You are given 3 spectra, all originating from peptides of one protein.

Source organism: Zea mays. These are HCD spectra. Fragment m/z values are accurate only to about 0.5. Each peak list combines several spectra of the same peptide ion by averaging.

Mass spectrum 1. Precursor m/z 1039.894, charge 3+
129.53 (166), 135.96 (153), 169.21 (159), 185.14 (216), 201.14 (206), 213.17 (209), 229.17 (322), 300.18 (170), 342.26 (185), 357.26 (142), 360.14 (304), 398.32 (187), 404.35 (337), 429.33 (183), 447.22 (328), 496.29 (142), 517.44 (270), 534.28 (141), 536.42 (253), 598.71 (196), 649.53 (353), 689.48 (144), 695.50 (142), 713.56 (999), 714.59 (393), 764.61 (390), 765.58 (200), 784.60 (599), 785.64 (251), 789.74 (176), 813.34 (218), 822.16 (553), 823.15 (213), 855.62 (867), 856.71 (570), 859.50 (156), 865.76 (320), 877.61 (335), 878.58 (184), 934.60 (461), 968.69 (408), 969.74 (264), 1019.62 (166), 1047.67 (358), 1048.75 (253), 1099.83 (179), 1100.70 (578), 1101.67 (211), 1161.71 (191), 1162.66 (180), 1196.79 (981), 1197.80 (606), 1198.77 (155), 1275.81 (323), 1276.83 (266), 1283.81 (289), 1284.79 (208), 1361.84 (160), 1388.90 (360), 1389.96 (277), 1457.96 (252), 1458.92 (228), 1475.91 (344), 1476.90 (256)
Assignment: ITALHLDLGINGGISPDM[+15.9949]SPMIAAPVIGSLK, 0.98
Marked peaks:
357.26	y7++
404.35	y4
517.44	y5
536.42	b5
649.53	b6
713.56	y7
714.59	y7 M+1
764.61	b7
765.58	b7 M+1
784.60	y8
785.64	y8 M+1
822.16	y16++
855.62	y9
856.71	y9 M+1
859.50	b8-H2O
865.76	y17++
877.61	b8
878.58	b8 M+1
934.60	b9
968.69	y10
969.74	y10 M+1
1047.67	b10
1048.75	b10 M+1
1099.83	y11
1161.71	b11
1196.79	y12
1197.80	y12 M+1
1275.81	b13
1276.83	b13 M+1
1283.81	y13
1284.79	y13 M+1
1388.90	b14
1389.96	b14 M+1
1475.91	b15
1476.90	b15 M+1

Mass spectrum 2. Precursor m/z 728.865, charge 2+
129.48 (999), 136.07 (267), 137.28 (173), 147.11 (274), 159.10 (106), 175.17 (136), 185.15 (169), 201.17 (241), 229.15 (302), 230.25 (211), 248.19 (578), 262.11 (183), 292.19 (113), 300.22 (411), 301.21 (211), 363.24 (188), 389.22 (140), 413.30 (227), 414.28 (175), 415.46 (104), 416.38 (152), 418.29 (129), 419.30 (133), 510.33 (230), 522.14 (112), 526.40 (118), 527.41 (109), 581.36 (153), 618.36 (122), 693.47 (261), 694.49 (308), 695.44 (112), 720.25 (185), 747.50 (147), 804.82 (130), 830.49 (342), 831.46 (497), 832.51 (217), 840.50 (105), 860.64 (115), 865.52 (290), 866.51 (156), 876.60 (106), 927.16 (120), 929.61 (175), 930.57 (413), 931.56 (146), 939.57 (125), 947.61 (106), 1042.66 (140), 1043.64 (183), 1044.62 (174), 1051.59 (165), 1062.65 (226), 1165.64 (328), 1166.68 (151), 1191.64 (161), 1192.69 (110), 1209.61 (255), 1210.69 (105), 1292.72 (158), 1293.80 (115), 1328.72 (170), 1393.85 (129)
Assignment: KYNWGNLAFDTK, 0.99
Marked peaks:
136.07	immonium Y
147.11	y1
159.10	immonium W
248.19	y2
292.19	b2
363.24	y3
389.22	b3-NH3
510.33	y4
526.40	y9++
581.36	y5
694.49	y6
695.44	y6 M+1
865.52	y8
866.51	y8 M+1
876.60	b7
929.61	b8-H2O
930.57	b8-NH3
931.56	b8-NH3 M+1
947.61	b8
1051.59	y9
1165.64	y10
1166.68	y10 M+1
1191.64	b10-H2O
1192.69	b10-H2O M+1
1209.61	b10
1210.69	b10 M+1
1292.72	b11-H2O
1293.80	b11-H2O M+1
1328.72	y11

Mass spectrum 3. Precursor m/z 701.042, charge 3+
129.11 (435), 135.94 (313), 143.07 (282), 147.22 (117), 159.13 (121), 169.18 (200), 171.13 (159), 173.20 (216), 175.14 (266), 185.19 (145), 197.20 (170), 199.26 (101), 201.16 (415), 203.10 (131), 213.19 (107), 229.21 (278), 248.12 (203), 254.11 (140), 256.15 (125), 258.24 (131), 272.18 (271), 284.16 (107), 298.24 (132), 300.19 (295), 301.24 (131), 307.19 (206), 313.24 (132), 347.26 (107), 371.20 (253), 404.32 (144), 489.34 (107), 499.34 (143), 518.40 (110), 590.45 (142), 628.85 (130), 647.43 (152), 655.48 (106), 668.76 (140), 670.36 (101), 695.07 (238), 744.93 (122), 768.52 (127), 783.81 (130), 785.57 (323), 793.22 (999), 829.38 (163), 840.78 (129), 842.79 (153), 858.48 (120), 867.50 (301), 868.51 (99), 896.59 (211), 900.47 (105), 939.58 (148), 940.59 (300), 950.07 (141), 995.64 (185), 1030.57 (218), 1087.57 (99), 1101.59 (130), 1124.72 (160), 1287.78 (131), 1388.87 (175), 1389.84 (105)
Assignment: GISC[+57.0215]VPVTYEVQLRPTPGK, 0.99
Marked peaks:
129.11	y1-H2O
135.94	immonium Y
143.07	a2
147.22	y1
171.13	b2
258.24	b3
284.16	y3-NH3
499.34	y5
655.48	y6
768.52	y7
793.22	y14++
842.79	y15++
896.59	y8
940.59	b17-H2O++
995.64	y9
1124.72	y10
1287.78	y11
1388.87	y12
1389.84	y12 M+1

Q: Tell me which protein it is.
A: Indole-3-acetaldehyde oxidase (AO2, O23888).

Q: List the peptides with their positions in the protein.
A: ITALHLDLGINGGISPDMSPMIAAPVIGSLK (869-899), KYNWGNLAFDTK (900-911), GISCVPVTYEVQLRPTPGK (1013-1031).

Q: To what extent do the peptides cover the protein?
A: Coverage by residue: 62 of 1349 (5%).